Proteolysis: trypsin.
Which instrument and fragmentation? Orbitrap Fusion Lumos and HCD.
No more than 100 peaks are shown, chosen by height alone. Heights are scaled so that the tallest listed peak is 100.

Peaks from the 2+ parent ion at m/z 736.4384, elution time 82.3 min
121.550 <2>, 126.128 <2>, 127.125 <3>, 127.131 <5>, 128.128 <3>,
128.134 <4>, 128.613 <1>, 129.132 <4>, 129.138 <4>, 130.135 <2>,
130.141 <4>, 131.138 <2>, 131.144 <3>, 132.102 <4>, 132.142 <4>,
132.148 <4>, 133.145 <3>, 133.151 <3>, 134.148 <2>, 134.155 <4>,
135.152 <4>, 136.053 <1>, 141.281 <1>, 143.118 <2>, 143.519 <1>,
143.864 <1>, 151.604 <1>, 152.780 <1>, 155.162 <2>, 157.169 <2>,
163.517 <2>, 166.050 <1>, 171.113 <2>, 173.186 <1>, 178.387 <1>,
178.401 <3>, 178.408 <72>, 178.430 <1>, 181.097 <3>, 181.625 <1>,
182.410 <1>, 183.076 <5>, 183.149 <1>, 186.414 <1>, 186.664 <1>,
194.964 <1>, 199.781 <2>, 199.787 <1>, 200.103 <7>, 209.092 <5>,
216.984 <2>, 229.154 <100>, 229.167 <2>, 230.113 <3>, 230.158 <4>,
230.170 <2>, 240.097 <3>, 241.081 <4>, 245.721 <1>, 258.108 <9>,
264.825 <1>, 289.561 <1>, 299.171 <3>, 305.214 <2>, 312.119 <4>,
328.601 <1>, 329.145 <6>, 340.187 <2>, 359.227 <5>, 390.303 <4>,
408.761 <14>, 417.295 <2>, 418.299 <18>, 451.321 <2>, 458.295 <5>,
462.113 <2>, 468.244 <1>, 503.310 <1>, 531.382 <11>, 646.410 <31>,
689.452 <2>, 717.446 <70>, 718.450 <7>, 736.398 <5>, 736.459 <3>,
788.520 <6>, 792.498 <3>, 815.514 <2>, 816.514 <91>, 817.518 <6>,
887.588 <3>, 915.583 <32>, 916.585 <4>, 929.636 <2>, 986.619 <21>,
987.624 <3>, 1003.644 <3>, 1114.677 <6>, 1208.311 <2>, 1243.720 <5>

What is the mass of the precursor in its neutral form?
1470.862 Da. Working: subtract the proton mass 1.00728 from the m/z, then multiply by 2.

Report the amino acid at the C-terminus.
L/I = leucine or isoleucine.

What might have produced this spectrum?
(tmtpro)-ILDAVVAQEPL
Est. probability: 0.99
Also possible: none in contention

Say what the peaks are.
y2 +PL at 229.154; b1 +(tmtpro)-I at 418.299; b2 +L at 531.382; b3 +D at 646.410; b4 +A at 717.446; b5 +V at 816.514; b6 +V at 915.583; b7 +A at 986.619; b8 +Q at 1114.677; b9 +E at 1243.720; y3-H2O at 340.187; y4-H2O at 468.244; a1 at 390.303; a4 at 689.452; a5 at 788.520; a6 at 887.588; int. AV-CO at 143.118; int. AV at 171.113; int. AQ at 200.103; int. QE-CO at 230.113; int. QE-H2O at 240.097; int. QE at 258.108; int. VAQ at 299.171; int. AQE at 329.145; tag ion at 305.214; reporter at 126.128; reporter at 127.125; reporter at 127.131; reporter at 128.128; reporter at 128.134; reporter at 129.132; reporter at 129.138; reporter at 130.135; reporter at 130.141; reporter at 131.138; reporter at 131.144; reporter at 132.142; reporter at 132.148; reporter at 133.145; reporter at 133.151; reporter at 134.148; reporter at 134.155; reporter at 135.152; y2 M+1 at 230.158; b4 M+1 at 718.450; b5 M+1 at 817.518; b6 M+1 at 916.585; b7 M+1 at 987.624

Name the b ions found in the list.
b1, b2, b3, b4, b5, b6, b7, b8 and b9.